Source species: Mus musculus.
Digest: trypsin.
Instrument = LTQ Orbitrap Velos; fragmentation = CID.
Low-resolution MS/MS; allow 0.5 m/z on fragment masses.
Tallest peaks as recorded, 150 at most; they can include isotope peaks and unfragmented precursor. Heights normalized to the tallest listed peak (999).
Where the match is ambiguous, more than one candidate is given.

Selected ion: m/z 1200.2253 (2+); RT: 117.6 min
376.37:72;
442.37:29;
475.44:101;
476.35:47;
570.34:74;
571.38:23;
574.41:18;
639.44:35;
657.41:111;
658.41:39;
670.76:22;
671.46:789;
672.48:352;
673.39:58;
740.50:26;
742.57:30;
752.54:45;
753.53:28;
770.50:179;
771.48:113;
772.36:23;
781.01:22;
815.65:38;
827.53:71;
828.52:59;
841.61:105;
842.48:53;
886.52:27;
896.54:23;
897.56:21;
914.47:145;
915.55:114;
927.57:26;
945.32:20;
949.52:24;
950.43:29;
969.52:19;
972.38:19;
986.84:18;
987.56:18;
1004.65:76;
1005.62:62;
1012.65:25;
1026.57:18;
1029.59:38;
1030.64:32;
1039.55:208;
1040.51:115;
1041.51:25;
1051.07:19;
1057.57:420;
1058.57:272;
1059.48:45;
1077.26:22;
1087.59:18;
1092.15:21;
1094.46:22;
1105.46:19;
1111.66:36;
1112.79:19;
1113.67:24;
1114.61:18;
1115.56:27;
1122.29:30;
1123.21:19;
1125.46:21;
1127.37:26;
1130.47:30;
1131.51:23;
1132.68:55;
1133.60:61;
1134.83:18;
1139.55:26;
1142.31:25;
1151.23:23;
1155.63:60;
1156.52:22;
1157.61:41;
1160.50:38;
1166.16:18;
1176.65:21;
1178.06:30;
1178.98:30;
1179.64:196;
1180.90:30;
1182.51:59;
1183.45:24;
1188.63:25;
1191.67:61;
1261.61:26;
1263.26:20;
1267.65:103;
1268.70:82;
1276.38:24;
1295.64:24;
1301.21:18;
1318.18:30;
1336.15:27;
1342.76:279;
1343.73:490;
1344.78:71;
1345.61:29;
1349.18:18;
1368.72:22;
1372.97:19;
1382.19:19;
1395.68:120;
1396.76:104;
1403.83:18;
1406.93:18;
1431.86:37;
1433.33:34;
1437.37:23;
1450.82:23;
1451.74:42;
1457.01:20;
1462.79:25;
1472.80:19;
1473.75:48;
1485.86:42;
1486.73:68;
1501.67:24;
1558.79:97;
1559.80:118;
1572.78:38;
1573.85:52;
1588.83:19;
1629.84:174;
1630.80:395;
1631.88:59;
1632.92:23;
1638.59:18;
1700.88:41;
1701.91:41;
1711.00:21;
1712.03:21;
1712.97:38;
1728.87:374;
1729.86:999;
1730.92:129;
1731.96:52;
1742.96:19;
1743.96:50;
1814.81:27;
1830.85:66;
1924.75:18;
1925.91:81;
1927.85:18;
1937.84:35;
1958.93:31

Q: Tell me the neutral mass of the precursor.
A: Result 2398.436 Da; calc: (m/z − 1.00728) × 2.

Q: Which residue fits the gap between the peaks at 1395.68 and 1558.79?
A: The gap comes to 163.11. The residue that fits is tyrosine (Y), residue mass 163.06.

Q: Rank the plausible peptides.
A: [+229.1629]-VLQSLGSE[+14.0157]PIQYAVPVVK[+229.1629], 90%

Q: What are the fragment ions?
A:
y1+	376.37
y2+	475.44
y3+	574.41
y4+	671.46
y6+	841.61
y7+	1004.65
y8+	1132.68
y10+	1342.76
y11+	1485.86
y12+	1572.78
b2+	442.37
b3+	570.34
b4+	657.41
b6+	827.53
b7+	914.47
b8+	1057.57
b10+	1267.65
b11+	1395.68
b12+	1558.79
b14+	1728.87
b4-H2O+	639.44
b7-H2O+	896.54
b8-H2O+	1039.55
b14-H2O+	1711.00
a7+	886.52
a8+	1029.59
a14+	1700.88
y5+ or b5+	770.50
b13+ or y13+	1629.84
b3+ 13C	571.38
b4+ 13C	658.41
y4+ 13C	672.48
y6+ 13C	842.48
b8+ 13C	1058.57
b10+ 13C	1268.70
b11+ 13C	1396.76
b12+ 13C	1559.80

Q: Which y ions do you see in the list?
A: y1, y2, y3, y4, y6, y7, y8, y10, y11 and y12.

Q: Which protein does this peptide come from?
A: Unconventional myosin-Ic (Myo1c, Q9WTI7), residues 910 to 927.

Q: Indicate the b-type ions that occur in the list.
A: b2, b3, b4, b6, b7, b8, b10, b11, b12 and b14.

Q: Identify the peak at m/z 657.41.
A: m/z 657.41 is identified as b4+, representing the first 4 residues (VLQS), charge 1+.